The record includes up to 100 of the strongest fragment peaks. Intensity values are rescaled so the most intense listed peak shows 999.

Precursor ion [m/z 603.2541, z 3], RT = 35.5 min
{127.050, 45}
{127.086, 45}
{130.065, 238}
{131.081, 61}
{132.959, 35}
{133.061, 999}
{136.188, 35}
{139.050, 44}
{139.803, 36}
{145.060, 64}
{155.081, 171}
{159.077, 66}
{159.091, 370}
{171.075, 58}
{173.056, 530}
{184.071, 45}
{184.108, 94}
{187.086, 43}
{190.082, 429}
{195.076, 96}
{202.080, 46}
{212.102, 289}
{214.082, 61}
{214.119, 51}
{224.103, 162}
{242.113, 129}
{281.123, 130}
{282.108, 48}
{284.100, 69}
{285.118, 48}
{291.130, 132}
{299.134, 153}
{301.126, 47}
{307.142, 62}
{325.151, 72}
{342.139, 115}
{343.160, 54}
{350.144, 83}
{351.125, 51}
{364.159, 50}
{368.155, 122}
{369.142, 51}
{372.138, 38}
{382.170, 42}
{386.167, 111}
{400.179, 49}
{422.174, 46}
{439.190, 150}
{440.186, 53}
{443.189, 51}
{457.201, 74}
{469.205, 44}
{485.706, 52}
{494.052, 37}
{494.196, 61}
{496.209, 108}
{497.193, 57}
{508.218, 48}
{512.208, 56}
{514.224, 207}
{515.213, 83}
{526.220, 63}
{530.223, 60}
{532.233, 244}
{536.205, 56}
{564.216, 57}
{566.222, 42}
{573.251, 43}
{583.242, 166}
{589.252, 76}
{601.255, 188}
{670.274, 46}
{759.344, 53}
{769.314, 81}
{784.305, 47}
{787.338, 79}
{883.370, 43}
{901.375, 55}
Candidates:
1. NPSSAGSWNSGSSGPGSTGN - near certain
Mods: none
Precursor error: -0.0 ppm
Source protein: Fibrinogen alpha chain (FGA, P02671)
Residues: 288-307
Species: Homo sapiens
Peak assignments:
133.06 → y1
173.06 → y2-NH3
190.08 → y2
159.09 → immonium W
212.10 → b2
532.23 → y6
514.22 → b6
601.26 → b7
155.08 → int. GP
583.24 → b7-H2O
224.10 → int. SGP-H2O
299.13 → b3
439.19 → b5-H2O
291.13 → y3
281.12 → b3-H2O
242.11 → int. SGP
368.16 → b4-H2O
386.17 → b4
496.21 → b6-H2O
195.08 → b2-NH3
184.11 → a2
515.21 → y6-NH3
769.31 → b8-H2O
787.34 → b8
589.25 → y7
457.20 → b5
159.08 → int. SA
145.06 → int. GS
131.08 → int. SA-CO
497.19 → b6-NH3
901.38 → b9
343.16 → int. PSSA
759.34 → a8
369.14 → b4-NH3
400.18 → int. PSSAG
282.11 → b3-NH3
301.13 → int. WN
202.08 → int. NS
127.05 → int. GS-H2O
184.07 → int. NS-H2O
127.09 → int. GP-CO
883.37 → b9-H2O

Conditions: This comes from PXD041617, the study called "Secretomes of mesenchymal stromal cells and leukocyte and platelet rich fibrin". The biological material was derived from Homo sapiens. Experimental condition: material: L-PRF conditioned medium; extract: conditioned medium, 3 kDa ultrafiltration. The proteins underwent trypsin digestion. Tandem mass spectra were obtained on LTQ Orbitrap Elite by means of HCD fragmentation.